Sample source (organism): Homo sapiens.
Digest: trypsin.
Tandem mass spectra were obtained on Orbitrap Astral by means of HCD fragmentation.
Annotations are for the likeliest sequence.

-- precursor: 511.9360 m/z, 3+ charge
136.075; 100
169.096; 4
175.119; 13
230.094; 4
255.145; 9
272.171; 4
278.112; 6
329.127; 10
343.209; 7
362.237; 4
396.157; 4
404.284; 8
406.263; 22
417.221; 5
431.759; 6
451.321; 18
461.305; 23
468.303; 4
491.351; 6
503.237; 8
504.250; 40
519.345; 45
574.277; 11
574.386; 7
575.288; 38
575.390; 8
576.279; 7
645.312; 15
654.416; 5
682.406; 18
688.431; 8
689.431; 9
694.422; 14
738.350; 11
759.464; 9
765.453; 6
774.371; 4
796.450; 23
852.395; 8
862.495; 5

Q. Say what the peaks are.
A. [(136.08, "imm. Y"), (175.12, "y1"), (278.11, "internal-YN"), (406.26, "b1"), (417.22, "y3"), (491.35, "a2"), (504.25, "y4"), (519.35, "b2"), (575.29, "y5"), (654.42, "a3"), (682.41, "b3"), (738.35, "y6"), (796.45, "b4"), (852.40, "y7")]

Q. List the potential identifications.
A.
- (tmtpro)-TLYNYASNQR	firm

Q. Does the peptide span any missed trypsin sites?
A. It has none.